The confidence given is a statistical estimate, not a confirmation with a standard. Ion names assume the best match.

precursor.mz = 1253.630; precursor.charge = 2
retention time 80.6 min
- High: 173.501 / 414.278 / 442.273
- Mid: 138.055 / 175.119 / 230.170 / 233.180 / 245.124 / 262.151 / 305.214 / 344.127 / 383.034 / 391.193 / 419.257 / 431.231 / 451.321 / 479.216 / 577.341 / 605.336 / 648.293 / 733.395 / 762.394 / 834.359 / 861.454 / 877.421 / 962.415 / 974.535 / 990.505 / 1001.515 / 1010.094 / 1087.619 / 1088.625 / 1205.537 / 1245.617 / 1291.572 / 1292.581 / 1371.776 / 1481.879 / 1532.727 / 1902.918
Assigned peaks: b1 (442.27), a1 (414.28), b2 (605.34), y2 (262.15), whole tag (305.21), b3 (733.40), y5 (648.29), b4 (861.45), y8 (962.42), b5 (974.54), y1 (175.12), a2 (577.34), y7 (834.36), b6 iso1 (1088.63), b6 (1087.62), y11 iso1 (1292.58), y3 (391.19), y11 (1291.57), y2-NH3 (245.12), y13 (1532.73)
Suggested sequence: (+304.21)-HYQQLLQSLEQGEQEESR - 0.99
Modifications: a TMTpro tag on the N-terminus | Molecular formula: C100[13C]7H169N29[15N]2O38 | Calculated monoisotopic mass: 2505.2420 Da

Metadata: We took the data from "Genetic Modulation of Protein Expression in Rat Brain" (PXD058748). The sample is from Rattus norvegicus. Experimental condition: material: whole brain. Digest: trypsin. Precursors were fragmented using HCD; instrument: Orbitrap Fusion.